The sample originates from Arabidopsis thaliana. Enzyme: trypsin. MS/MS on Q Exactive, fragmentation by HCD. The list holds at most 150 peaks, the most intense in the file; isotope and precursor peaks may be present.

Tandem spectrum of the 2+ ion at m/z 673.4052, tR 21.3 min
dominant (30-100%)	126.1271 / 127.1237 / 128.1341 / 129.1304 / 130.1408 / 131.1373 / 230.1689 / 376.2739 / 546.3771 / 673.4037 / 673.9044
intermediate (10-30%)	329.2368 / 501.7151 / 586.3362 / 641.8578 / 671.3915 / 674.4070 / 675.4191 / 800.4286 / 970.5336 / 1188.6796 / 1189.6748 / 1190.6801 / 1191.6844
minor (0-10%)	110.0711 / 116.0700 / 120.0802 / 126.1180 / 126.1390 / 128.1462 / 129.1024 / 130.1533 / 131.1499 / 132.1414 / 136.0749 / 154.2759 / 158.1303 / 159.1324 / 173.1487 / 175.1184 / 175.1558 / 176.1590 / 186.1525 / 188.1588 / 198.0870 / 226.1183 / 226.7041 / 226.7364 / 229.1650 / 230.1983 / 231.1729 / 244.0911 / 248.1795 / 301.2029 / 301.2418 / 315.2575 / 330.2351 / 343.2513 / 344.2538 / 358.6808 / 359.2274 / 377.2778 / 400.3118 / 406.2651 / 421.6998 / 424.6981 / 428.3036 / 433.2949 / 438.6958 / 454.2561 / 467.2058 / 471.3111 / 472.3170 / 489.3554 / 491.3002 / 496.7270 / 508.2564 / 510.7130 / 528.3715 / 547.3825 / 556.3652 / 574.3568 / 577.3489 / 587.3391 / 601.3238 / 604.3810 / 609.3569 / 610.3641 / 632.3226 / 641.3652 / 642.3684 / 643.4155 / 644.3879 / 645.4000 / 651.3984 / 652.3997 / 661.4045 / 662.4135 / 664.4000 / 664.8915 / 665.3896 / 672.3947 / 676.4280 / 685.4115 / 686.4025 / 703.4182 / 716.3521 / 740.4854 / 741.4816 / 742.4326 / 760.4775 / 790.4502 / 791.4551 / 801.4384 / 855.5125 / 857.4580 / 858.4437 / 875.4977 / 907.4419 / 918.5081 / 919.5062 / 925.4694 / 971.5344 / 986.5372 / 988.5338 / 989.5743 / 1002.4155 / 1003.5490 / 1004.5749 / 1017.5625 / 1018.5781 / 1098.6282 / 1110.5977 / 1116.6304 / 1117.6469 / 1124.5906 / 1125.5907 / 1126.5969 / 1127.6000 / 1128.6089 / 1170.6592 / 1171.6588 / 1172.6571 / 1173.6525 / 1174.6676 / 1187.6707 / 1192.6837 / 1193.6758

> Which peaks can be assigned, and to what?
reporter ion (126.1180), reporter ion (126.1271), reporter ion (127.1237), reporter ion (128.1341), reporter ion (129.1304), reporter ion (130.1408), reporter ion (131.1373), reporter ion (131.1499), reporter ion M+1 (132.1414), whole tag (230.1689), whole tag M+1 (231.1729), a1 (301.2418), b1 (329.2368), b1 M+1 (330.2351), y1 (376.2739), y1 M+1 (377.2778), a2 (400.3118), b2 (428.3036), y2 (491.3002), a3 (528.3715), b3 (556.3652), y3 (604.3810), precursor-H2O^2 (664.4000), precursor-NH3^2 (664.8915), precursor-NH3^2 M+1 (665.3896), b4 (671.3915), b4 M+1 (672.3947), precursor^2 (673.4037), precursor^2 M+1 (673.9044), precursor^2 M+2 (674.4070), y4 (675.4191), y4 M+1 (676.4280), b5 (742.4326), y5 (790.4502), y5 M+1 (791.4551), b6 (855.5125), y6 (918.5081), y6 M+1 (919.5062), b7 (970.5336), b7 M+1 (971.5344), y7 (1017.5625), y7 M+1 (1018.5781)

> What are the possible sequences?
[TMT6plex]-VVQDALDK[TMT6plex]
Estimated confidence: 0.99
Close rivals: n/a